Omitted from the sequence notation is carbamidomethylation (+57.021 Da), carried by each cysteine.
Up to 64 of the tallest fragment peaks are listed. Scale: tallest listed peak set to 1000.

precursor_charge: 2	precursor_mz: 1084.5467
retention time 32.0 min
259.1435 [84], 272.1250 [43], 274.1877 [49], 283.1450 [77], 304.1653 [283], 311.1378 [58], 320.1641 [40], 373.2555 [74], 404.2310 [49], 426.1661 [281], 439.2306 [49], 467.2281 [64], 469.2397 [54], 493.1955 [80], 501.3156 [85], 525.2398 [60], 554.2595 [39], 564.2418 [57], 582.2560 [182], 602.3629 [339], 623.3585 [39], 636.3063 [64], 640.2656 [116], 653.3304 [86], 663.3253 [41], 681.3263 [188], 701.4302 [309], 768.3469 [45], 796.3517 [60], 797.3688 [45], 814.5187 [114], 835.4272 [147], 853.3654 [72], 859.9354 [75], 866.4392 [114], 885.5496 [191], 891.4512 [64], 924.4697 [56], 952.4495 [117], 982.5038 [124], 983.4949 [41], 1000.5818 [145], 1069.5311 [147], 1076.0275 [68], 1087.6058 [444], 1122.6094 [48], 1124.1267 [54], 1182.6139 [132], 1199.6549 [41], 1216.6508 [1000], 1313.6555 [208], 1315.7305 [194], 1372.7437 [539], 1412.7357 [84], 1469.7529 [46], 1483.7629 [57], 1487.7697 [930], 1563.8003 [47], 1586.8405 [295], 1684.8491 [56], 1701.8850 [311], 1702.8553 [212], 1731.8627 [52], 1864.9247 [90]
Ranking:
1) GVFYDVDGVESDAIVTQVVR, probability 0.99
Share of listed intensity explained: 75%; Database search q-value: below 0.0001; Measured neutral mass: 2167.079 Da; Order not fixed by the main ion series: G1-F3, V19-R20
Peak assignments: 274.19 -> y2+ | 373.26 -> y3+ | 501.32 -> y4+ | 602.36 -> y5+ | 701.43 -> y6+ | 814.52 -> y7+ | 885.55 -> y8+ | 1000.58 -> y9+ | 1087.61 -> y10+ | 1216.65 -> y11+ | 1315.73 -> y12+ | 1372.74 -> y13+ | 1487.77 -> y14+ | 1586.84 -> y15+ | 1701.89 -> y16+ | 1864.92 -> y17+ | 304.17 -> b3+ | 467.23 -> b4+ | 582.26 -> b5+ | 681.33 -> b6+ | 796.35 -> b7+ | 853.37 -> b8+ | 952.45 -> b9+ | 1469.75 -> y14-H2O+ | 1684.85 -> y16-NH3+ | 564.24 -> b5-H2O+ | 439.23 -> a4+ | 554.26 -> a5+ | 653.33 -> a6+ | 1076.03 -> parent-NH3++ | 272.13 -> int. VDG | 283.15 -> int. FY-CO | 311.14 -> int. FY | 426.17 -> int. FYD | 493.20 -> int. YDVD
Looks chimeric with: IEGSPSNAVMLSFPDSVYVR, 2+, precursor 1084.54. Ions: 835.43 -> y7+ | 982.50 -> y8+ | 1069.53 -> y9+ | 1182.61 -> y10+ | 1313.66 -> y11+ | 1483.76 -> y13+

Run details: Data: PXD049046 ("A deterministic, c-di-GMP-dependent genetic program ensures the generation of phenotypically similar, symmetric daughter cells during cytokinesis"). Organism(s): Myxococcus xanthus. Experimental condition: material: cells; treatment: biotin 100 µM and cephalexin 35 µg/ml; time: 4 h; medium: 1% CTT liquid medium; extract: streptavidin enrichment of biotinylated proteins, on-bead tryptic digest. The enzyme used for digestion was trypsin. The peptide ions were fragmented by HCD; the mass spectrometer was Orbitrap Exploris 480.